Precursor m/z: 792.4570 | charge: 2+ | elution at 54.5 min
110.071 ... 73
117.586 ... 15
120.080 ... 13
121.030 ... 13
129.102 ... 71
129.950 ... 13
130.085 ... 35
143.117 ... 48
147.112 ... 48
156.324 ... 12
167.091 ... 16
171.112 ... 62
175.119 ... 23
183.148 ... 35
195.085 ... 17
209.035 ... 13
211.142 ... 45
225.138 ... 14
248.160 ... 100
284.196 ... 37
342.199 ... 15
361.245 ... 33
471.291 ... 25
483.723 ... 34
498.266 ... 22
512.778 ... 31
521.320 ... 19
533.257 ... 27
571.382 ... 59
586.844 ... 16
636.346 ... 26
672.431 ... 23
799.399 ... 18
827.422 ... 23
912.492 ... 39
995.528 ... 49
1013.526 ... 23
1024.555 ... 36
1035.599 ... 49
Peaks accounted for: y1+ = 147.112 | y2+ = 248.160 | y3+ = 361.245 | y5+ = 571.382 | y6+ = 672.431 | y9+ = 1035.599 | y10++ = 586.844 | b2+ = 171.112 | b3+ = 284.196 | b7+ = 636.346 | b8+ = 799.399 | b9+ = 912.492 | b10+ = 1013.526 | y1-H2O+ = 129.102 | y1-NH3+ = 130.085 | b10-H2O+ = 995.528 | b10-H2O++ = 498.266 | a2+ = 143.117 | int GH-CO = 167.091 | int PL-CO = 183.148 | int GH = 195.085 | int PL = 211.142 | imm H = 110.071
Best candidate: AVIAGHSYITPLITK (very strong, 99%)
PTMs: none
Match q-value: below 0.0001
Protein's organism: Nitrospira moscoviensis
Observed mass: 1582.899 Da

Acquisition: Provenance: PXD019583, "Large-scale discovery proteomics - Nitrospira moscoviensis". organism=Nitrospira moscoviensis. Sample details: run type: fraction series; strain: M-1; genome: NZ_CP011801.1; material: cells; medium: NOB mineral salts medium with nitrite; setting: membrane bioreactor, steady state; extract: soluble protein fraction, high pH reversed-phase fractionated; fraction: high pH fraction 6. The peptides result from digestion with trypsin. Spectra were acquired on Q Exactive.